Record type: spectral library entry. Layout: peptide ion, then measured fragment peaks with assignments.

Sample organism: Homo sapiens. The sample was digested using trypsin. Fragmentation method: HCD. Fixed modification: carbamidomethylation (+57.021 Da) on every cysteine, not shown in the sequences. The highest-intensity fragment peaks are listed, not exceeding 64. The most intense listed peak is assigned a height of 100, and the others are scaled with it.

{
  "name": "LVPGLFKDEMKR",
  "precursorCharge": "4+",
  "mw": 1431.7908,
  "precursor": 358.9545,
  "peaks": [[103.05, 6], [104.05, 4, "immonium M"], [110.07, 14], [112.09, 4, "immonium R-17"], [116.07, 4], [120.08, 100, "immonium F"], [127.09, 7, "internal PG-28"], [129.10, 37], [130.07, 5], [130.09, 4], [136.08, 8], [143.12, 11, "internal GL-28"], [147.11, 9], [155.08, 16, "internal PG"], [158.09, 6, "y1-17"], [159.09, 5], [171.11, 5, "internal GL"], [175.12, 50, "y1"], [185.17, 45, "a2"], [187.11, 6], [187.14, 5], [199.18, 4], [201.12, 4], [213.16, 7, "b2"], [215.14, 4], [217.14, 4], [223.08, 3], [232.14, 7], [233.16, 7, "internal LF-28"], [261.16, 4, "internal LF"], [268.17, 10, "internal PGL"], [273.13, 9], [273.15, 4, "y4-18^2+"], [276.17, 6, "internal FK"], [286.15, 14], [301.13, 34], [303.18, 33], [303.21, 6, "y2"], [339.67, 3, "y5^2+"], [341.19, 4], [347.17, 5], [387.24, 4], [395.20, 3, "y6-17^2+"], [396.20, 45], [402.25, 23], [403.71, 12, "y6^2+"], [407.55, 29, "y10^3+"], [414.21, 26], [434.26, 9, "y3"], [477.25, 19, "y7^2+"], [499.27, 3], [502.33, 6], [517.27, 19], [533.29, 3], [533.79, 6, "y8^2+"], [553.29, 4, "y9-18^2+"], [561.28, 6], [562.30, 38, "y9^2+"], [603.37, 12], [610.83, 5, "y10^2+"], [676.31, 12], [678.32, 28, "y5"], [806.42, 12, "y6"], [953.49, 7, "y7"]]
}
Confidence in the match: 99%

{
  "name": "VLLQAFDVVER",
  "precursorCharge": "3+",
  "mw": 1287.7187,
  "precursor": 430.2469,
  "peaks": [[101.07, 5, "immonium Q"], [103.05, 7], [120.08, 100, "immonium F"], [129.10, 9], [130.09, 5], [131.12, 4], [136.08, 10], [147.11, 7], [155.12, 4], [158.09, 4, "y1-17"], [167.06, 5], [171.08, 6], [175.12, 34, "y1"], [185.17, 19, "a2"], [187.11, 8, "internal DV-28"], [191.12, 4], [199.18, 4], [200.10, 9, "internal QA"], [201.12, 6, "internal VE-28"], [210.03, 5], [213.16, 20, "b2"], [215.10, 5, "internal DV"], [219.08, 11], [221.13, 9], [221.57, 5], [229.12, 4, "internal VE"], [242.15, 15, "internal LQ"], [245.08, 9], [260.11, 4], [260.20, 4], [263.10, 7, "internal FD"], [269.13, 5], [271.18, 6], [284.16, 5], [284.20, 4], [287.14, 7, "y2-17"], [299.17, 8], [304.16, 23, "y2"], [312.10, 4], [313.19, 7, "internal LQA"], [326.24, 6, "b3"], [330.11, 27], [331.14, 6], [332.11, 4], [343.27, 4], [355.24, 5, "internal LLQ"], [359.03, 12], [360.03, 31], [361.03, 13], [386.20, 4, "y3-17"], [395.23, 4], [403.23, 56, "y3"], [412.26, 5], [418.27, 4], [426.27, 7, "internal LLQA"], [454.30, 7, "b4"], [497.34, 4, "a5"], [498.34, 6], [502.30, 35, "y4"], [525.34, 8, "b5"], [588.37, 7], [617.33, 49, "y5"], [764.39, 7, "y6"], [835.43, 8, "y7"]]
}
Confidence in the match: 99%